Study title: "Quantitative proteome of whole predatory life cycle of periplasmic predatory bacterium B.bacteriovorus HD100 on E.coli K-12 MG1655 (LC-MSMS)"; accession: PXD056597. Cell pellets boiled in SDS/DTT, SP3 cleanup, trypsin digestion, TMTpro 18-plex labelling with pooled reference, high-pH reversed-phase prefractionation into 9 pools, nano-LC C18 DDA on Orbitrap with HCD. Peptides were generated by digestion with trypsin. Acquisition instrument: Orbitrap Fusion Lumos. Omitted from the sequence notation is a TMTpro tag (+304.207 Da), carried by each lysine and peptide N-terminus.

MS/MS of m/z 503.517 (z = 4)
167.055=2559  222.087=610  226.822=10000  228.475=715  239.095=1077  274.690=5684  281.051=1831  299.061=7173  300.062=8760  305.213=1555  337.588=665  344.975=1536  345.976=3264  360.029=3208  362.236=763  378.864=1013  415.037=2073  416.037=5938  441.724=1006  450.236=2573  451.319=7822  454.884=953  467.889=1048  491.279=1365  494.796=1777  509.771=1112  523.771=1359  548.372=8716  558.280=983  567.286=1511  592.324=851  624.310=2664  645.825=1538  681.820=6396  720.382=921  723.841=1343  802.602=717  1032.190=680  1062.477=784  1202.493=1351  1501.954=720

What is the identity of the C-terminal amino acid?
Lysine, written K.

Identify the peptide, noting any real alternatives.
GEHRDFSNDTPK
Chance of being right: 0.99
Also possible: none

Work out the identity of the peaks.
y2++ = 274.69, intact tag = 305.21, b1 = 362.24, b5-NH3++ = 441.72, b5++ = 450.24, y1 = 451.32, b9+++ = 454.88, b2 = 491.28, b6++ = 523.77, y2 = 548.37, b7-H2O++ = 558.28, b7++ = 567.29, b8++ = 624.31, b9++ = 681.82

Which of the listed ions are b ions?
b1, b2, b5, b6, b7, b8 and b9.

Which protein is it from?
Serine esterase, putative (estA, Q6MIF3), residues 84 to 95.